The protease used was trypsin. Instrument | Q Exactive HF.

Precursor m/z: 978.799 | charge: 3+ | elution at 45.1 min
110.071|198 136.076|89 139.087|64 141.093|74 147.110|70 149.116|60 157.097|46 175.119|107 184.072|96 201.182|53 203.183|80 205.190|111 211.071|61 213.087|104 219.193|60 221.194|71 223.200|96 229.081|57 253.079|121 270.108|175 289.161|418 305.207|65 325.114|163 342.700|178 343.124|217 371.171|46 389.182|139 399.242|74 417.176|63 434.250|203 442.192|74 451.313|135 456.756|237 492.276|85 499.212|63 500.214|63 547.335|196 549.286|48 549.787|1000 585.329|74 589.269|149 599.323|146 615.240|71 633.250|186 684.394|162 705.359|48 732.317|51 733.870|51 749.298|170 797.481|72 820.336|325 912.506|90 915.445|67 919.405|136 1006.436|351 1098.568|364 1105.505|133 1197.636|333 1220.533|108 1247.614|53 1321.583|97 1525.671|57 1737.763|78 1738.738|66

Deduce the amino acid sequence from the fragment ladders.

The precursor ion (m/z 978.799, charge 3+) has a neutral mass of 2933.375 Da.

y-ion ladder, read starting at the C-terminus, from H2O plus a proton (19.018):
y1 175.119: +156.101 = R
y2 289.161: +114.042 = N
y? 589.269: +300.108 = possibly H + Y, or N + W (order not shown)
y? 749.298: +160.029 = C(+57.02)
y? 820.336: +71.038 = A
y? 919.405: +99.069 = V
y? 1006.436: +87.031 = S
y? 1105.505: +99.069 = V
y? 1220.533: +115.028 = D
y? 1321.583: +101.050 = T
y? 1525.671: +204.088 = possibly F + G (order not shown)
y? 1737.763: +212.092 = possibly D + P (order not shown)
Delta (MH+ - last y): 1196.62 = a gap, left open

b ladder, read from the N-terminal end, beginning with a proton (1.007):
b1 434.250: +433.243 = E with the terminal +304.21
b2 547.335: +113.085 = L/I
b3 684.394: +137.059 = H
b4 797.481: +113.087 = L/I
b5 912.506: +115.025 = D
b? 1098.568: +186.062 = possibly W, or A + D, or E + G (order not shown)
b? 1197.636: +99.068 = V

Reading, N- to C-terminus: [iTRAQ8plex]-ELHLD<gap 186.062>V<gap 212.092><gap 204.088>TDVSVAC[Carbamidomethyl]<gap 300.108>NR (unresolved stretches are given as masses). Any L could be I.

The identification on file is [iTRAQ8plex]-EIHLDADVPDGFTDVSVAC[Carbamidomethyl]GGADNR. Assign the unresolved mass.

AD weighs 186.064, for the gap of 186.062.
PD weighs 212.080, for the gap of 212.092.
GF weighs 204.090, for the gap of 204.088.
GGAD weighs 300.107, for the gap of 300.108.
The whole peptide comes to 2933.377 Da, against 2933.375 measured.

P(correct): 99%
Identified fragments: 175.12 y1, 289.16 y2, 589.27 y6, 749.30 y7, 820.34 y8, 919.41 y9, 1006.44 y10, 1105.51 y11, 1220.53 y12, 1321.58 y13, 1525.67 y15, 1737.76 y17, 434.25 b1, 547.34 b2, 684.39 b3, 342.70 b3++, 797.48 b4, 399.24 b4++, 912.51 b5, 456.76 b5++, 492.28 b6++, 1098.57 b7, 549.79 b7++, 1197.64 b8, 599.32 b8++, 705.36 b10++, 733.87 b11++, 915.45 b14++, 213.09 internal PD, 270.11 internal PDG, 417.18 internal PDGF, 633.25 internal PDGFTD, 110.07 imm. H